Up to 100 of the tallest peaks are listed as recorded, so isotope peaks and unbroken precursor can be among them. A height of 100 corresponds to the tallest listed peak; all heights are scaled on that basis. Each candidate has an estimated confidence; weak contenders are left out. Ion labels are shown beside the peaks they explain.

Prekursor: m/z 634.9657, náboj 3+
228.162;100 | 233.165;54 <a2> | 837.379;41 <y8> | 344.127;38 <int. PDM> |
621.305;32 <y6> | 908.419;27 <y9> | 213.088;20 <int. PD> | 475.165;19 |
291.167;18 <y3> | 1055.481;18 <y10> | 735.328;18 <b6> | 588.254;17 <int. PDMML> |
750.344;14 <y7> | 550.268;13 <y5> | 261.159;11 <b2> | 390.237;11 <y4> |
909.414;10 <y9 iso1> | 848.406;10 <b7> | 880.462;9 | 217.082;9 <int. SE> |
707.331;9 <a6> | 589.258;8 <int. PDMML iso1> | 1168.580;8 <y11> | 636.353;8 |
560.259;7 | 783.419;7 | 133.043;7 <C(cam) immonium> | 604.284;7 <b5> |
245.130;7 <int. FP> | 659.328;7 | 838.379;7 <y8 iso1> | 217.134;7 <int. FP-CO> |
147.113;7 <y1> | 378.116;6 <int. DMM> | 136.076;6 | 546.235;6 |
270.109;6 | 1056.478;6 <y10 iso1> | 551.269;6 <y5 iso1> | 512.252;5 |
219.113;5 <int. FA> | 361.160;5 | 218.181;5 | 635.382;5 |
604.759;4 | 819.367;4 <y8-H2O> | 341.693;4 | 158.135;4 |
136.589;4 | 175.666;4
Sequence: LFPDMMLFASEAC[Carbamidomethyl]VGSK
Reliability: 0.99
Alternative assignments: none close
Theoretical neutral mass: 1901.8726 Da | Backbone bonds with an ion: 12 of 16 | From protein: Glucosylceramidase (GBA1, F6WDY8) | Position in protein: 421-437 | Precursor neutral mass: 1901.875 Da

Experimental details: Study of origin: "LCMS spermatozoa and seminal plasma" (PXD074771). Species: Equus caballus. The sample: material: seminal plasma. Protease: trypsin. Fragment spectra were generated by HCD and measured on Q Exactive HF.